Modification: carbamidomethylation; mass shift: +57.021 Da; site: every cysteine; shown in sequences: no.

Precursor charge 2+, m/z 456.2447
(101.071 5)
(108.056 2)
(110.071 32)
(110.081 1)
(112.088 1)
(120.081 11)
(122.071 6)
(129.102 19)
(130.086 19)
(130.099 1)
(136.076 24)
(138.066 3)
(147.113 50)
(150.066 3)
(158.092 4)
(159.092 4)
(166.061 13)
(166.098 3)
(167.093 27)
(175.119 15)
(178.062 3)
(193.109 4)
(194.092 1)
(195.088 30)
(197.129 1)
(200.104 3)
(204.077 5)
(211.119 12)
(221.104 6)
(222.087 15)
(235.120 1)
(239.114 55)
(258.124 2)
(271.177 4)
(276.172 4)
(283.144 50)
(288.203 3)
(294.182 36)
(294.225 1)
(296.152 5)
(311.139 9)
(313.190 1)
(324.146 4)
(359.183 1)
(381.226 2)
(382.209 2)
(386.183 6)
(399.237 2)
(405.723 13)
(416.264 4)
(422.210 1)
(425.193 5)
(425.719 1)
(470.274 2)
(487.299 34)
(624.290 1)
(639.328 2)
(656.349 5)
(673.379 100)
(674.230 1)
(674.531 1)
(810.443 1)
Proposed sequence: THWAQIR (confidence 99%)
Modified residues: none; Error: -2.7 ppm; Matched intensity: 48%; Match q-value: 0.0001; Source protein: carnitine O-palmitoyltransferase (101737109, A0A8R2AIX3); Protein positions: 388-394; Taxon: Bombyx mori
Fragment matches:
101.071  Imm-Q
110.071  Imm-H
112.088  Imm-R-NH3
158.092  y1-NH3
159.092  Imm-W
175.119  y1
200.104  int(AQ)
211.119  a2
221.104  b2-H2O
239.114  b2
258.124  int(WA)
271.177  y2-NH3
288.203  y2
296.152  int(HW-CO)
313.190  int(AQI)
324.146  int(HW)
386.183  int(WAQ)
399.237  y3-NH3
405.723  y6^2
416.264  y3
425.193  b3
470.274  y4-NH3
487.299  y4
624.290  b5
656.349  y5-NH3
673.379  y5
810.443  y6

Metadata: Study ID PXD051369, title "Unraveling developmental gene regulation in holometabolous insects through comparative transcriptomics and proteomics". The sample was taken from Bombyx mori. Sample details: material: whole animal; time: egg, freshly laid (white); stage: egg. The digestion used trypsin. Spectra were acquired by HCD fragmentation; the instrument was Orbitrap Exploris 480.